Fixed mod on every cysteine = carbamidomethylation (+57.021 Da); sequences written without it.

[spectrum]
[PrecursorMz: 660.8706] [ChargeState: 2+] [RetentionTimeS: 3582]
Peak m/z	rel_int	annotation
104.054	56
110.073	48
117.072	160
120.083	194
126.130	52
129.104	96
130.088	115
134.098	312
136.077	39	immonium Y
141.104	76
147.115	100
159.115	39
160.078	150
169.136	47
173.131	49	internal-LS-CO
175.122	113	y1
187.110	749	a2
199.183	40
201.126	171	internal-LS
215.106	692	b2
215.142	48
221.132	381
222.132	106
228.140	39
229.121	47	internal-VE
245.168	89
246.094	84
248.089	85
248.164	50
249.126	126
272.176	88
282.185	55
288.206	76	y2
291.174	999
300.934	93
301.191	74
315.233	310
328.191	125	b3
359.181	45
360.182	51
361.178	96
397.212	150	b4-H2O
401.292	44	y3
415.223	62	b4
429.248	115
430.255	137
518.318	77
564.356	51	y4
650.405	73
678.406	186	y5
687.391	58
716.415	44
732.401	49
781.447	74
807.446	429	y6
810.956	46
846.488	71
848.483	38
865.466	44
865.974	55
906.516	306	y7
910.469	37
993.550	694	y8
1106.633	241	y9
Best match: DVLSVENYLLR
Confidence in the match: 0.99
Other possibilities: -
Elemental formula: C59H97N15O19
Monoisotopic mass: 1319.7085 Da
Mass error: +13.7 ppm
Backbone bonds with an ion: 9 of 10
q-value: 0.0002
Measured neutral mass: 1319.727 Da

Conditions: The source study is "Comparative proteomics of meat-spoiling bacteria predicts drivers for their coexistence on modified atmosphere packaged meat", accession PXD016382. Sample conditions: material: bacterial cells; medium: meat simulation medium; time: exponential growth phase. Protease: trypsin. Precursors were fragmented using HCD; instrument: Q Exactive HF-X.